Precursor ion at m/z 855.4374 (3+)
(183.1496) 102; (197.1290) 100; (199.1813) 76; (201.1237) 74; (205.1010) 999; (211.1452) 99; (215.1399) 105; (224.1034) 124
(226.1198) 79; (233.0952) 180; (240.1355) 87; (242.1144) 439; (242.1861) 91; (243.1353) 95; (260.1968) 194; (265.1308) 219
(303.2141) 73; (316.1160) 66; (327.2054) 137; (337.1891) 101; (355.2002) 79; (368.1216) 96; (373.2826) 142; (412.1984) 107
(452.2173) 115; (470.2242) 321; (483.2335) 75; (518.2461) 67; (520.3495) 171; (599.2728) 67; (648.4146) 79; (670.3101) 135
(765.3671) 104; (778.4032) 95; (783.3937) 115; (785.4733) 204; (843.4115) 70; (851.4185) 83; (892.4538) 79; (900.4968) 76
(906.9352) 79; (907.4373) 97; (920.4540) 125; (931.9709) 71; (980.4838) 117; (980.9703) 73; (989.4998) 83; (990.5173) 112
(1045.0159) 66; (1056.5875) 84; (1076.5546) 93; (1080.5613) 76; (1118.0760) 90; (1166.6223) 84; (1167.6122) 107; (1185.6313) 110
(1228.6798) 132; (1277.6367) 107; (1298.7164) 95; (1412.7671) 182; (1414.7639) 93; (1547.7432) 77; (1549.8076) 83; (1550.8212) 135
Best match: TMPGSLDEALHNLEK(fo)DHQFLLK
Chance of being right: 90%
Chemical formula: C113H178N30O36S; Calculated monoisotopic mass: 2563.2741 Da; Protein match: Glutamine synthetase (glnA, A0A0K2G9R8); Stretches of unproven order: T1-M2, G4-L6, D7-L10, L21-K22
Interpreted peaks: 205.1010 a2 | 242.1144 internal PGS | 470.2242 internal PGSLD | 785.4733 y6 | 260.1968 y2 | 1412.7671 y11 | 233.0952 b2 | 520.3495 y4 | 373.2826 y3 | 1550.8212 y12 isotope | 224.1034 internal PGS-H2O | 980.4838 y16-H2O 2+ | 1185.6313 y9 | 1167.6122 y9-H2O | 1298.7164 y10 | 242.1861 y2-H2O | 1118.0760 y19 2+ | 1056.5875 y8 | 1166.6223 y20 2+ | 1549.8076 y12 | 989.4998 y16 2+ | 355.2002 internal PGSL | 648.4146 y5 | 1080.5613 y18-H2O 2+ | 900.4968 y7 | 599.2728 internal PGSLDE | 316.1160 internal DEA

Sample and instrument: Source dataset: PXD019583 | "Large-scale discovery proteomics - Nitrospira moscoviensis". Sample origin: Nitrospira moscoviensis. Experimental condition: strain: M-1; genome: NZ_CP011801.1; material: cells; medium: NOB mineral salts medium with nitrite; setting: membrane bioreactor, steady state; extract: membrane protein fraction (DDM solubilised). The protease here was trypsin. Acquisition was done on Q Exactive.